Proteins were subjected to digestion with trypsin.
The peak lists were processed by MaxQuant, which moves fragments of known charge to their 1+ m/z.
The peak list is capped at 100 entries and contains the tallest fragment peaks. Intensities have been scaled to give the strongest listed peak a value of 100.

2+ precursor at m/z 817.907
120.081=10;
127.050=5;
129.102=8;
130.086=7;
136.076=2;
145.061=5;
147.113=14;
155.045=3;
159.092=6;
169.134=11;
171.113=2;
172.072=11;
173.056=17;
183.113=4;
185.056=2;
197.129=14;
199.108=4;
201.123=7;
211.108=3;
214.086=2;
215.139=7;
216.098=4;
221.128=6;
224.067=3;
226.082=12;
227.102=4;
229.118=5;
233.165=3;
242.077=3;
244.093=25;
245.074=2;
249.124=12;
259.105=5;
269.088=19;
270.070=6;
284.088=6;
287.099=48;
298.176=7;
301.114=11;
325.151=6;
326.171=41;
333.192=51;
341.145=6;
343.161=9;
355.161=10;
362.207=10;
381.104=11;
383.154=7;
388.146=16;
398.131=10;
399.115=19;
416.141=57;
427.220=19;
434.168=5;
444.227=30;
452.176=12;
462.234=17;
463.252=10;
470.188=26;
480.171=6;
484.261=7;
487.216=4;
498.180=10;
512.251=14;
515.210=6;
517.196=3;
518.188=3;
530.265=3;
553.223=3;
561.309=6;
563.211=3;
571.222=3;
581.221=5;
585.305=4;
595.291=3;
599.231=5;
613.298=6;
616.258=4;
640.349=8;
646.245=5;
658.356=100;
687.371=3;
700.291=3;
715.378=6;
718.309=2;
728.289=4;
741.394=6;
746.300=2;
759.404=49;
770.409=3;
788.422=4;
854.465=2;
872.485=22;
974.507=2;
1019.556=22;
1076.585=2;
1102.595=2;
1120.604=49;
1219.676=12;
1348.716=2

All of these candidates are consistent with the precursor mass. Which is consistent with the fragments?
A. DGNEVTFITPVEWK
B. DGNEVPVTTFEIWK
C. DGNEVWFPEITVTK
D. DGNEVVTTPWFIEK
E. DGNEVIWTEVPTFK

A, sequence DGNEVTFITPVEWK.

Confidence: 0.99
Ions assigned:
147.113	y1
333.192	y2
462.234	y3
561.309	y4
658.356	y5
759.404	y6
872.485	y7
1019.556	y8
1120.604	y9
1219.676	y10
1348.716	y11
173.056	b2
287.099	b3
416.141	b4
515.210	b5
616.258	b6
129.102	y1-H2O
130.086	y1-NH3
444.227	y3-H2O
640.349	y5-H2O
741.394	y6-H2O
1102.595	y9-H2O
155.045	b2-H2O
269.088	b3-H2O
270.070	b3-NH3
398.131	b4-H2O
399.115	b4-NH3
498.180	b5-NH3
599.231	b6-NH3
746.300	b7-NH3
145.061	a2
259.105	a3
388.146	a4
487.216	a5
169.134	int PV-CO
171.113	int TP-CO
172.072	int GN
183.113	int VT-H2O
197.129	int PV
199.108	int TP
201.123	int VT
211.108	int EV-H2O
215.139	int IT
216.098	int NE-CO
221.128	int TF-CO
226.082	int NE-H2O
229.118	int EV
244.093	int NE
249.124	int TF
298.176	int TPV
301.114	int GNE
325.151	int NEV-H2O
326.171	int PVE
343.161	int NEV
362.207	int TFI
427.220	int TPVE
463.252	int TFIT
512.251	int PVEW
120.081	Imm-F
159.092	Imm-W